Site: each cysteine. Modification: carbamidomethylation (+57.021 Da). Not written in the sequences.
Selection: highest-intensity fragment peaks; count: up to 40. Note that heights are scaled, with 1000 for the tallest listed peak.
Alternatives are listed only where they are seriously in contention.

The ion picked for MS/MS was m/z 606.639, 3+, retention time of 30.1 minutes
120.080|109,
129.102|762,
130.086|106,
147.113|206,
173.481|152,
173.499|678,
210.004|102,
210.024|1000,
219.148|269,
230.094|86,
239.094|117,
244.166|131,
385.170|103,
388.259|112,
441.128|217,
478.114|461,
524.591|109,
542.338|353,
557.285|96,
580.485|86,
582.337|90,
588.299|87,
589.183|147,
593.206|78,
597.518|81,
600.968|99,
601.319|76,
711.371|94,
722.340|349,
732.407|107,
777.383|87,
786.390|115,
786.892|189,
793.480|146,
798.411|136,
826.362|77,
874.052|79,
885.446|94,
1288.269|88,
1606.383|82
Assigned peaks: y1-H2O (129.102), y15++ (722.340), a2 (219.148), y1 (147.113), y16++ isotope (786.892), y8 (798.411), y16++ (786.390), y4 (388.259), Imm-F (120.080), y16+++ (524.591), y1-NH3 (130.086), PAES internal (385.170), precursor-NH3+++ (600.968), y9 (885.446), y7 (711.371), y6 (582.337), y16-H2O++ (777.383)
Likeliest peptide: FVKPAESSSSSEGHGALK
ID confidence: 0.90
Lower-ranked matches: nothing close
Mods: none
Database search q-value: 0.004
Neutral mass: 1816.895 Da
Specificity: one end was not made by the enzyme

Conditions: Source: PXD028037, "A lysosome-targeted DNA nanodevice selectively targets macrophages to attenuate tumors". Species sampled: Mus musculus. Cells lysed in 4% sodium deoxycholate, reduced with DTT, alkylated with iodoacetamide, trypsin digested overnight, SDC removed by TFA precipitation, desalted on Oasis HLB µElution plate; LC-MS/MS on Orbitrap Fusion Lumos. The digestion used trypsin. The spectra come from Orbitrap Fusion Lumos, and fragmentation was by HCD.